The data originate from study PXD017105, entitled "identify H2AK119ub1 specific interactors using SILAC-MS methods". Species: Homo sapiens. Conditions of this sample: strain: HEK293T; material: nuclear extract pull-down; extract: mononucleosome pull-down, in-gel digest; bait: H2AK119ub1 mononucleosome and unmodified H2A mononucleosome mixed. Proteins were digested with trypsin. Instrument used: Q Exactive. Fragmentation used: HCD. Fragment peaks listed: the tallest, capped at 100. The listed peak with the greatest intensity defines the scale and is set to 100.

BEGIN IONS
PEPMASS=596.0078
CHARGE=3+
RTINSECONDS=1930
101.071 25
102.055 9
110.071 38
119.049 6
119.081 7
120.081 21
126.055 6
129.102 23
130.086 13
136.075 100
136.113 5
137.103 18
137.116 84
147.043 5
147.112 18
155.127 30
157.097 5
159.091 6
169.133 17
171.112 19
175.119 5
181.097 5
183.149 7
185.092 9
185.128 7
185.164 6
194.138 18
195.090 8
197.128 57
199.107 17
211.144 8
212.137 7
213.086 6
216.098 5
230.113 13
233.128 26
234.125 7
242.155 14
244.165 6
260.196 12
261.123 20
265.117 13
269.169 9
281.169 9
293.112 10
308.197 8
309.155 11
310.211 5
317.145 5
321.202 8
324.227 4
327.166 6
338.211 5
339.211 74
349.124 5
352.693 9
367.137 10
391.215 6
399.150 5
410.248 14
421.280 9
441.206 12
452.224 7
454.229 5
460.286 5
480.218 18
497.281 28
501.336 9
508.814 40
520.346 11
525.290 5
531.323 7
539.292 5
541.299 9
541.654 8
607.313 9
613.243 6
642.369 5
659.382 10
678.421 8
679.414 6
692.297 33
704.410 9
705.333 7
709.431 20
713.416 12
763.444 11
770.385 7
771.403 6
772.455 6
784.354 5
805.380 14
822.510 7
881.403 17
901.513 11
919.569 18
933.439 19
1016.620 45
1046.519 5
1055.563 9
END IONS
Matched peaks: [(101.071, "immonium Q"), (136.075, "immonium Y"), (137.116, "y1-H2O"), (155.127, "y1"), (233.128, "a2"), (242.155, "y2"), (261.123, "b2"), (281.169, "int SGK[Label:13C(6)15N(2)]"), (308.197, "int PPL"), (309.155, "int PTQ-H2O"), (317.145, "int TQS"), (321.202, "y3-H2O"), (324.227, "int PLL"), (327.166, "int PTQ"), (339.211, "y3"), (410.248, "y4"), (421.280, "int PPLL"), (460.286, "y9 2+"), (497.281, "y5"), (508.814, "y10 2+"), (520.346, "int PPLLV"), (539.292, "b10 2+"), (541.654, "y16 3+"), (704.410, "y14-NH3 2+"), (709.431, "y7"), (763.444, "y15 2+"), (770.385, "b7"), (822.510, "y8"), (919.569, "y9"), (1016.620, "y10")]
Sequence: YPTQSGK[Label:13C(6)15N(2)]PPLLVSAPSK[Label:13C(6)15N(2)], probability 99%
Molecular formula: C69[13C]12H132N16[15N]4O24 | Monoisotopic mass: 1785.0007 Da | Bond coverage: 11 of 16